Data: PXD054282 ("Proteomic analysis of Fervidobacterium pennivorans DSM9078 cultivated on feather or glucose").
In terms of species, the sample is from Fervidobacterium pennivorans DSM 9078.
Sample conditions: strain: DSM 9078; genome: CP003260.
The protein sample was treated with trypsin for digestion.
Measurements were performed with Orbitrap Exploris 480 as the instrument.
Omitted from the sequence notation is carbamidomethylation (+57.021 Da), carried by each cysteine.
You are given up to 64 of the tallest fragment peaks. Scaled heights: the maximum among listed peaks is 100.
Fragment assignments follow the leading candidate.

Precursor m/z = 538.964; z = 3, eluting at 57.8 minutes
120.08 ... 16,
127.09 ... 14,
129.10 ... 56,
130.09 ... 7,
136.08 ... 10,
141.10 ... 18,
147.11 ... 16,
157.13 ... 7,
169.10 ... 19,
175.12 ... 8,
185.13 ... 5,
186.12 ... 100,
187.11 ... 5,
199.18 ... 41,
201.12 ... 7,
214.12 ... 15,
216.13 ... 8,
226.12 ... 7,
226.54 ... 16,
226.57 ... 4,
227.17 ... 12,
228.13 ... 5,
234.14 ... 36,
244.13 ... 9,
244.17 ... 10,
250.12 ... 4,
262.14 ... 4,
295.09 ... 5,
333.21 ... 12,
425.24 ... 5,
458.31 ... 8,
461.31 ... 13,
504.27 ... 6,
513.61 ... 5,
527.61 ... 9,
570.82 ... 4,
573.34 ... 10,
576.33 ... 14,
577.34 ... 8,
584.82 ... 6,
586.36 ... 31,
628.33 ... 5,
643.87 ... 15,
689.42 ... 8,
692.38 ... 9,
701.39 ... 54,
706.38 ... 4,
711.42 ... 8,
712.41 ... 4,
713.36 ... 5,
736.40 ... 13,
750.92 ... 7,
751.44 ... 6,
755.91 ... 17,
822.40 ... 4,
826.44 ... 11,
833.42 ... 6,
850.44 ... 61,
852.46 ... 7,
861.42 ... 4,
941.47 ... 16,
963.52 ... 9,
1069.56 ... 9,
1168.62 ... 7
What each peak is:
m/z 147.11: y1+ +K
m/z 234.14: y2+ +S
m/z 333.21: y3+ +V
m/z 461.31: y4+ +K
m/z 576.33: y5+ +D
m/z 689.42: y6+ +I
m/z 586.36: y10++
m/z 643.87: y11++ +D
m/z 701.39: y12++ +D
m/z 750.92: y13++ +V
m/z 214.12: b2+ +NV
m/z 713.36: b6+
m/z 129.10: y1-H2O+
m/z 130.09: y1-NH3+
m/z 216.13: y2-H2O+
m/z 692.38: y12-H2O++
m/z 186.12: a2+
Likeliest peptide: NVDDIRNVIDKVSK, probability 0.99
PTMs: none
Theoretical neutral mass: 1613.8737 Da
Matched intensity: 46%
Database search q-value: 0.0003
Protein match: Type II secretory pathway, component PulD (Ferpe_1676, H9UDZ1)
Protein's organism: Fervidobacterium pennivorans